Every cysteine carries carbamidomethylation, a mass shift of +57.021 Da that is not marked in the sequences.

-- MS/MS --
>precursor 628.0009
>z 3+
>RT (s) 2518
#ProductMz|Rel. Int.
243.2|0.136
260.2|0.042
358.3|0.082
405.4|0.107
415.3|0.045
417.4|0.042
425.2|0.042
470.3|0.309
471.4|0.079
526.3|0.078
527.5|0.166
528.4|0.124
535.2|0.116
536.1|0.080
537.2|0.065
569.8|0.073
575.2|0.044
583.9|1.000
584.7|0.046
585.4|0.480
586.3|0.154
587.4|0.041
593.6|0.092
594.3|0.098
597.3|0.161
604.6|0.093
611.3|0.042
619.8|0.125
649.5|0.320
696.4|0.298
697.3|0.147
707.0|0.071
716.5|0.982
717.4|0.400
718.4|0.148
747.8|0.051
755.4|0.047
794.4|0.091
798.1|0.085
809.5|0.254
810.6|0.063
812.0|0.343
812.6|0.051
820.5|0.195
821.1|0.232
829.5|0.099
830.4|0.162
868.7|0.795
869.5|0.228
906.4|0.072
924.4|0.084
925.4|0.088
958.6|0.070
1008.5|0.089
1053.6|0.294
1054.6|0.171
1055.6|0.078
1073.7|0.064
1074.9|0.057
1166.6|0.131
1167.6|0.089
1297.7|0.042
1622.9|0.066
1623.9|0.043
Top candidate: IEPADAVIDEIMDPILK [very strong]
PTMs: none
Mass error: +0.2 ppm
Bonds covered: 13 of 16
Observed mass: 1880.981 Da
Annotated peaks:
b2	243.2
y2	260.2
b8++	405.4
y7++	415.3
y4	470.3
y4 13C	471.4
b5	526.3
b10++	527.5
b11++	583.9
y5	585.4
y5 13C	586.3
y10++	593.6
b6	597.3
b12++	649.5
b7	696.4
b7 13C	697.3
b13++	707.0
y6	716.5
y6 13C	717.4
b14++	755.4
b8	809.5
b8 13C	810.6
b15++	812.0
y15++	820.5
y7	829.5
b16++	868.7
b9-H2O	906.4
b9	924.4
y8	958.6
b10	1053.6
b10 13C	1054.6
y9	1073.7
b11	1166.6
b11 13C	1167.6
b12	1297.7

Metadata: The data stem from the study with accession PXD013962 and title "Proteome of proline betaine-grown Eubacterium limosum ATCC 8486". Sample organism: Eubacterium limosum. Experimental condition: strain: ATCC 8486; material: cells; medium: defined medium with 50 mM proline betaine; treatment: growth substrate proline betaine. Digestion: trypsin. The measurements were made on Orbitrap Fusion. The fragment scans are low resolution (about ±0.5 m/z).